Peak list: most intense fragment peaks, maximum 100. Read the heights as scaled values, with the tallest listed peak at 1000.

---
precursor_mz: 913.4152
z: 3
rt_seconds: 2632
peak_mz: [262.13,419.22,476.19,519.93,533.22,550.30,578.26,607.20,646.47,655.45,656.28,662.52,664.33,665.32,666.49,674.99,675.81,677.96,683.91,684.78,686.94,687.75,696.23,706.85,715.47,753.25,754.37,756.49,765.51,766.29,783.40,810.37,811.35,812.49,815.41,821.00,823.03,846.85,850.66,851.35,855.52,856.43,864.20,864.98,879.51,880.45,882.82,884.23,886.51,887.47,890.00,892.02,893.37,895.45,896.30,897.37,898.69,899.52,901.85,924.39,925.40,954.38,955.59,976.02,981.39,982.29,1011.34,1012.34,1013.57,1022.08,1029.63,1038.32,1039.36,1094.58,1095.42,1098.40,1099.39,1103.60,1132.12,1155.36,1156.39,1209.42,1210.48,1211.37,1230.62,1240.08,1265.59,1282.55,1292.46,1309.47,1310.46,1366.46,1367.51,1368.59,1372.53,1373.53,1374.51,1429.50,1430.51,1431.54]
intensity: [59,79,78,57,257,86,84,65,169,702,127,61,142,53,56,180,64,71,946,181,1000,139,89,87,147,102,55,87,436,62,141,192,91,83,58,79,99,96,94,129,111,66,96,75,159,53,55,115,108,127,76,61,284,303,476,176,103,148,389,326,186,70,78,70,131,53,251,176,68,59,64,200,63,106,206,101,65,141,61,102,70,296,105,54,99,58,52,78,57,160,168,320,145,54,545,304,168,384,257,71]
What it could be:
#1 [TMTpro]-NMGGPYGGGNYGPGGSGGSGGYGGR[Deamidated]SR: 90%
Molecular formula: C107[13C]7H169N35[15N]2O40S | Error: +0.5 ppm | Share of listed intensity explained: 59% | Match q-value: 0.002
Identified fragments:
ion	m/z
y2 +SR	262.13
y4 +GR[Deamidated]	476.19
y5 +G	533.22
y6 +Y	696.23
y7 +G	753.25
y8 +G	810.37
y9 +S	897.37
y10 +G	954.38
y11 +G	1011.34
y12 +S	1098.40
y13 +G	1155.36
y13^2	578.26
y15 +PG	1309.47
y15^2	655.45
y16 +G	1366.46
y16^2	683.91
y17^2 +Y	765.51
y19^2 +GN	851.35
y20^2 +G	879.51
b2 +[TMTpro]-NM	550.30
b3 +G	607.20
b4 +G	664.33
b6 +PY	924.39
b7 +G	981.39
b9 +GG	1095.42
b10 +N	1209.42
b11 +Y	1372.53
b12 +G	1429.50
b15^2 +PGG	821.00
b16^2 +S	864.20
b21^2	1022.08
b22^2 +Y	1103.60
b23^2 +G	1132.12
b26^2 +GR[Deamidated]S	1282.55
y15-NH3	1292.46
b14-H2O^2	783.40
b16-H2O^2	855.52
b8 or y23^2	1038.32
b22-H2O^2 or y25^2	1094.58
b4 iso1	665.32
y7 iso1	754.37
y8 iso1	811.35
b6 iso1	925.40
b7 iso1	982.29
y11 iso1	1012.34
y12 iso1	1099.39
y13 iso1	1156.39
b10 iso1	1210.48
y16 iso1	1367.51
b11 iso1	1373.53
b12 iso1	1430.51

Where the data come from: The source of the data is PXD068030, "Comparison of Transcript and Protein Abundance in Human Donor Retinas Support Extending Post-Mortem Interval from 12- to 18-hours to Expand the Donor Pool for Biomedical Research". The analysed material came from Homo sapiens. Sample conditions: material: retina (macular punch inferior to fovea); mixed in multiplex: post-mortem interval 12 h and 18 h, 7 donors; fraction: high pH fraction 23% acetonitrile. Digestion: trypsin. How were the spectra acquired? On Orbitrap Eclipse, using CID. Fragment m/z values are accurate only to about 0.5.